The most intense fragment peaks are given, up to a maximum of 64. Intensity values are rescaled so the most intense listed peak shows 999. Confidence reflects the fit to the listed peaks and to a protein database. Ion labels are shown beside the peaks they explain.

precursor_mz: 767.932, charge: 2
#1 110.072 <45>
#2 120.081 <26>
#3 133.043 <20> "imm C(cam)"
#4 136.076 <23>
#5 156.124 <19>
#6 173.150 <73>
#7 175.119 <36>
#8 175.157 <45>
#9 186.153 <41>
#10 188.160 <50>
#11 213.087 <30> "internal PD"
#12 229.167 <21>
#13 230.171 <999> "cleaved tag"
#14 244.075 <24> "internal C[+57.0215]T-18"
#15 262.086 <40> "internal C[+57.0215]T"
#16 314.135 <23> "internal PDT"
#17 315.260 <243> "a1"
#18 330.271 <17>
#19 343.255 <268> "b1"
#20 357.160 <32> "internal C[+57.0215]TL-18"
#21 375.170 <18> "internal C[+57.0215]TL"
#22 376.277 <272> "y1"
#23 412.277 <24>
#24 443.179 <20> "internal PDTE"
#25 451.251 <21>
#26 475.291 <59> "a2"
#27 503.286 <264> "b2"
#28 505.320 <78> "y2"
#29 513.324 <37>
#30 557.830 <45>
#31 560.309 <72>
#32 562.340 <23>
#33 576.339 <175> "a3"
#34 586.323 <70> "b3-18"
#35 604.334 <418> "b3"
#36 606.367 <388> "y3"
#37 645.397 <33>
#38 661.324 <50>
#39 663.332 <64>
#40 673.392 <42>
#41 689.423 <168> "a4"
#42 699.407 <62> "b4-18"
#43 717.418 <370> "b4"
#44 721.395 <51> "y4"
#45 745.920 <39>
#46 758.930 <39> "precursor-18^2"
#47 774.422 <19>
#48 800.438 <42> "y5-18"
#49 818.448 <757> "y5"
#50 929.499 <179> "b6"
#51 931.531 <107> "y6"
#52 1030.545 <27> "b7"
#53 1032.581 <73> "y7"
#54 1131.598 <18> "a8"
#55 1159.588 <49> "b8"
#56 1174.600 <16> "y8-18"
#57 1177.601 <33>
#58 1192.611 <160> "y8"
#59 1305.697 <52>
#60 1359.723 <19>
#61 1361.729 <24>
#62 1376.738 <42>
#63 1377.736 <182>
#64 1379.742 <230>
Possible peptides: {"[+229.1629]-IC[+57.0215]TLPDTEK[+229.1629]": "very high"}
PTMs: a TMT 6/10/11-plex tag on the N-terminus, carbamidomethylation on C2 and a TMT 6/10/11-plex tag on K9 | Molecular formula: C61[13C]8H117N13[15N]2O21S | Explained intensity: 79% | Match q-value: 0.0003 | Species: Bos taurus | Measured neutral mass: 1533.849 Da | Stretches of unproven order: none

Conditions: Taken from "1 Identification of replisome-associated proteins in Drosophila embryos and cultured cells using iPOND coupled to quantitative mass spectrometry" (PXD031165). The sample is from Drosophila melanogaster. The sample: extract: iPOND streptavidin pull-down of EdU-labelled nascent chromatin; multiplexed conditions: EdU pulse and thymidine chase replicates. Enzyme: trypsin. Spectra were acquired by HCD fragmentation.